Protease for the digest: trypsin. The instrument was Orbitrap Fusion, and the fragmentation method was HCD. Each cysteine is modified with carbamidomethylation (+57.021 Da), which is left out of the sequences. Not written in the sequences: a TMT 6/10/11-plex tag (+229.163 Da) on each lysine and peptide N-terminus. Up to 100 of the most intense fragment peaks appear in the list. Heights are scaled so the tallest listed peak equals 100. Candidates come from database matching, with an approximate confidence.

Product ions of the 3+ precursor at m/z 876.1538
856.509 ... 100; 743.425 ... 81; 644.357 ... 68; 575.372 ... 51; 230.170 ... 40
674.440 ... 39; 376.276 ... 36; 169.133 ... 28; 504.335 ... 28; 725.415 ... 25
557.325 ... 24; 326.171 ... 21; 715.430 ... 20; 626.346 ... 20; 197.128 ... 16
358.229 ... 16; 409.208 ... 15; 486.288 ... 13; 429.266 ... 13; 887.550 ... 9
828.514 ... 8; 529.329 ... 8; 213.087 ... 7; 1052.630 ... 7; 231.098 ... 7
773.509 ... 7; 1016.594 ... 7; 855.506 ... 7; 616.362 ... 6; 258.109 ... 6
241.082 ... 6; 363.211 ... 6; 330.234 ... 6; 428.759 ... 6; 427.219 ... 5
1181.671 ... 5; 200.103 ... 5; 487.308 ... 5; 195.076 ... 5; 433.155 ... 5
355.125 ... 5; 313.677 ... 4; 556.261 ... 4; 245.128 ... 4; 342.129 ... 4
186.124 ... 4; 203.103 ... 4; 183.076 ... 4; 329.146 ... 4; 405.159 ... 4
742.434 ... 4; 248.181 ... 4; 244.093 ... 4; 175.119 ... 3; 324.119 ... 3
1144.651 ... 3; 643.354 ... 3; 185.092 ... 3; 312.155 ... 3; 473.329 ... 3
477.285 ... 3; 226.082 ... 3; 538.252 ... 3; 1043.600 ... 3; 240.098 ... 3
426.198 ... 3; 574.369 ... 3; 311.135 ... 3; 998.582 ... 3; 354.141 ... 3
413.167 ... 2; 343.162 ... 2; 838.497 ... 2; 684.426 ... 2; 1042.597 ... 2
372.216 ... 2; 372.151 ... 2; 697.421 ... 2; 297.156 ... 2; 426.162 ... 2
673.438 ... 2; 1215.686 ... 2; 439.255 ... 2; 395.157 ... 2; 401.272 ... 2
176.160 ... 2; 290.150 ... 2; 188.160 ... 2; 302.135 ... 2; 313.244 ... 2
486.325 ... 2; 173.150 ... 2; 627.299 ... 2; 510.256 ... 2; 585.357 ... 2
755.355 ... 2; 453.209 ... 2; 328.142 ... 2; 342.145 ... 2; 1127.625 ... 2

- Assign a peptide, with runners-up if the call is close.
  QAGASVLPVETEAQENVVAQK
Match confidence: near certain

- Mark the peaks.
  169.133: PV-CO internal | 197.128: PV internal | 200.103: AQ internal | 203.103: ET-CO internal | 213.087: ET-H2O internal | 226.082: EN-H2O internal | 230.170: cleaved tag | 231.098: ET internal | 240.098: QE-H2O internal | 244.093: EN internal | 258.109: QE internal | 302.135: TEA internal | 311.135: EAQ-H2O internal | 326.171: PVE internal | 329.146: EAQ internal | 330.234: a(1) | 343.162: ENV internal | 354.141: QEN-H2O internal | 358.229: b(1) | 372.151: QEN internal | 376.276: y(1) | 401.272: a(2) | 427.219: PVET internal | 429.266: b(2) | 439.255: LPVE internal | 486.288: b(3) | 486.325: y(2)-H2O | 487.308: y(2)-NH3 | 504.335: y(2) | 529.329: a(4) | 556.261: PVETE internal | 557.325: b(4) | 575.372: y(3) | 616.362: a(5) | 626.346: b(5)-H2O | 627.299: PVETEA internal | 644.357: b(5) | 674.440: y(4) | 715.430: a(6) | 725.415: b(6)-H2O | 743.425: b(6) | 773.509: y(5) | 828.514: a(7) | 838.497: b(7)-H2O | 856.509: b(7) | 887.550: y(6) | 998.582: y(7)-H2O | 1016.594: y(7) | 1052.630: b(9) | 1127.625: y(8)-NH3 | 1144.651: y(8) | 1181.671: b(10) | 1215.686: y(9)

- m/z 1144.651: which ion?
  m/z 1144.651 represents y(8), namely the last 8 residues (QENVVAQK), charge 1+.

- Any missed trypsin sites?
  No site was missed.

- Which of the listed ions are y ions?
  y1, y2, y3, y4, y5, y6, y7, y8 and y9.